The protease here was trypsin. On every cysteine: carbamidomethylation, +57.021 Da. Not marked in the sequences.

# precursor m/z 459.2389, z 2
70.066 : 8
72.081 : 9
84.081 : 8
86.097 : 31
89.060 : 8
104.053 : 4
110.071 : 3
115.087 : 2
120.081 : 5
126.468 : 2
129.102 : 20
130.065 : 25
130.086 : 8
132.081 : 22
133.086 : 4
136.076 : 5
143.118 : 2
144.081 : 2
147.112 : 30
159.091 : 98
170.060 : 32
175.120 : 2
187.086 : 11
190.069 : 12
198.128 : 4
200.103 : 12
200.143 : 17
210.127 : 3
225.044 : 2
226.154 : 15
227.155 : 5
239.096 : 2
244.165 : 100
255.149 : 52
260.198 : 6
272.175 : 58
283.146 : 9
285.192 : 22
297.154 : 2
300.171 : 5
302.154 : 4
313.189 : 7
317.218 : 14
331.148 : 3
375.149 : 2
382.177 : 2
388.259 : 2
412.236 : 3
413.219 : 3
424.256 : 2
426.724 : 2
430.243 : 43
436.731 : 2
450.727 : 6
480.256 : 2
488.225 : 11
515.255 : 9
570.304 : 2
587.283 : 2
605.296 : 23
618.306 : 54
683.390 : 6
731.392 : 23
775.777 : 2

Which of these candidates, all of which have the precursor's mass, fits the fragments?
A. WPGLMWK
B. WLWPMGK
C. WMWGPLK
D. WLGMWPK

D

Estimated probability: 99%
Peak assignments: imm. P = 70.066 | imm. K-NH3 = 84.081 | imm. L/I = 86.097 | imm. M = 104.053 | y1-H2O = 129.102 | y1-NH3 = 130.086 | y1 = 147.112 | imm. W = 159.091 | y2-H2O = 226.154 | y2 = 244.165 | a2 = 272.175 | b2 = 300.171 | internal-LGM = 302.154 | internal-GMW = 375.149 | y3-H2O = 412.236 | y3-NH3 = 413.219 | y3 = 430.243 | precursor-NH3++ = 450.727 | b4 = 488.225 | y5 = 618.306 | y6 = 731.392